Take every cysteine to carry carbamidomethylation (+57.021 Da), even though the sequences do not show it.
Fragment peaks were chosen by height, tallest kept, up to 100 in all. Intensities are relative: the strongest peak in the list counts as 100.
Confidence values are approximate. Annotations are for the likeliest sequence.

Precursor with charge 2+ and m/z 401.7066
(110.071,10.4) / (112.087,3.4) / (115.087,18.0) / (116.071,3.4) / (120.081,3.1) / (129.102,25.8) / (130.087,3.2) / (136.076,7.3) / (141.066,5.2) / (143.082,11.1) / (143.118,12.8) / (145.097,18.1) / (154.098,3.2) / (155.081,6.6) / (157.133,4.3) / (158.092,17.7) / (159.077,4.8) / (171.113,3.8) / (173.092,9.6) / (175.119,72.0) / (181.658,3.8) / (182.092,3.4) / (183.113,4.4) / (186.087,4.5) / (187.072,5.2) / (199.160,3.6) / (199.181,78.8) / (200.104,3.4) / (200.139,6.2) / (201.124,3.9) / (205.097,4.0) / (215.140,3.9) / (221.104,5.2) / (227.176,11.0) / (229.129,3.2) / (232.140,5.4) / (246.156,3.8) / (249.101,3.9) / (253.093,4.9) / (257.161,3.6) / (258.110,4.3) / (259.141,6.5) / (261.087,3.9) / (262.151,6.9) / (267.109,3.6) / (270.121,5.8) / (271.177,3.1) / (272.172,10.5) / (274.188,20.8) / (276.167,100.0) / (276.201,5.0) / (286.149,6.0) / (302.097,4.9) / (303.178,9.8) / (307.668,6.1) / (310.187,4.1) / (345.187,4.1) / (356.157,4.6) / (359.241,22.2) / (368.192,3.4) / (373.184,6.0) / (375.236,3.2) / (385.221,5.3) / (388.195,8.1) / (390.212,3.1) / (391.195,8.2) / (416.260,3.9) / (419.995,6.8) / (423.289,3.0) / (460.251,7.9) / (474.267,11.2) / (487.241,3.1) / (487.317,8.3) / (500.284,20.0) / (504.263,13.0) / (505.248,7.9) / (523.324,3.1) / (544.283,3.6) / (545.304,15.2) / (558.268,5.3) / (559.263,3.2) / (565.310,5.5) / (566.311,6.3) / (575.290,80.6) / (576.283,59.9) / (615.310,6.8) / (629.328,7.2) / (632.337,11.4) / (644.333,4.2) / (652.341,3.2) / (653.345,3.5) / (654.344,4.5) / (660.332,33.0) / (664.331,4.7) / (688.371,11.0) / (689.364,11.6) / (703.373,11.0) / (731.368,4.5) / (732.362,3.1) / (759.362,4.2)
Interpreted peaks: 112.087 is R-17 immonium, 115.087 is a2, 143.082 is b2, 158.092 is y1-17, 175.119 is y1, 229.129 is y2-17, 246.156 is y2, 258.110 is b3, 302.097 is internal DAD, 359.241 is y3, 474.267 is y4, 545.304 is y5, 660.332 is y6, 731.368 is y7
Peptide matches:
* AADADLAR (65%)
* AADADIAR (35%)
The I/L forms fit the peaks equally well.
Precursor neutral mass: 801.399 Da

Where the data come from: Sampled organism(s): Mycobacterium tuberculosis H37Rv. Protease for the digest: trypsin. What were the spectra measured on? Orbitrap Eclipse.